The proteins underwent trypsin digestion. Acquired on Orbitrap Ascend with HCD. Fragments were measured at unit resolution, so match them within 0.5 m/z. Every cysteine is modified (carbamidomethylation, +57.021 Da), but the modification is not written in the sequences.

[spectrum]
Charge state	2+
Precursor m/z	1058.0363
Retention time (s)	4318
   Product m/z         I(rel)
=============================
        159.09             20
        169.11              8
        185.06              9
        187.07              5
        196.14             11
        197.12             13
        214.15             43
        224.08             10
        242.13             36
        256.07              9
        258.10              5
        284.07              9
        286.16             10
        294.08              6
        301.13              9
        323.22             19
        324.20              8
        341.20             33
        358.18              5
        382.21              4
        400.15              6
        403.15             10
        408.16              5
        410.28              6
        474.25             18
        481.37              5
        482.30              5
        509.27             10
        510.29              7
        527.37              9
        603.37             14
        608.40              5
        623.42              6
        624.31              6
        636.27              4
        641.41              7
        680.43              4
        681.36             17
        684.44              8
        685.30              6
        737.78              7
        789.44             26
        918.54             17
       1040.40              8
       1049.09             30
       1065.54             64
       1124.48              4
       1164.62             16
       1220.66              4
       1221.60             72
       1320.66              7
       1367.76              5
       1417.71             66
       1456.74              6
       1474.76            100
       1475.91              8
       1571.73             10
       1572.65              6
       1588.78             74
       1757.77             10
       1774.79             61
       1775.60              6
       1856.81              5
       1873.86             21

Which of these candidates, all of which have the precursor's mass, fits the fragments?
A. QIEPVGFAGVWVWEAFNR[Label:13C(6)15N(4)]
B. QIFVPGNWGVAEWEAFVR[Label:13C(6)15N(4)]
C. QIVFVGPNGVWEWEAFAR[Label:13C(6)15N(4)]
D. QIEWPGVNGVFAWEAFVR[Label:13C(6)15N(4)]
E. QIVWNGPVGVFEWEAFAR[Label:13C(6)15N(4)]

Result: E, QIVWNGPVGVFEWEAFAR[Label:13C(6)15N(4)]. For the b and y ions, the match counts are 5 for A, 6 for B, 11 for C, 4 for D and 21 for E.

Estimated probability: 0.99
Peak annotations: 159.09 is imm(W) | 185.06 is y1+ | 214.15 is a2+ | 224.08 is b2-H2O+ | 242.13 is b2+ | 256.07 is y2+ | 323.22 is b3-H2O+ | 341.20 is b3+ | 403.15 is y3+ | 474.25 is y4+ | 509.27 is b4-H2O+ | 527.37 is b4+ | 603.37 is y5+ | 623.42 is b5-H2O+ | 641.41 is b5+ | 680.43 is b6-H2O+ | 681.36 is b6-NH3+ | 737.78 is y13++ | 789.44 is y6+ | 918.54 is y7+ | 1049.09 is precursor-H2O++ | 1065.54 is y8+ | 1164.62 is y9+ | 1221.60 is y10+ | 1320.66 is y11+ | 1417.71 is y12+ | 1456.74 is y13-H2O+ | 1474.76 is y13+ | 1475.91 is y13+ M+1 | 1571.73 is y14-NH3+ | 1572.65 is y14-NH3+ M+1 | 1588.78 is y14+ | 1757.77 is y15-NH3+ | 1774.79 is y15+ | 1775.60 is y15+ M+1 | 1856.81 is y16-NH3+ | 1873.86 is y16+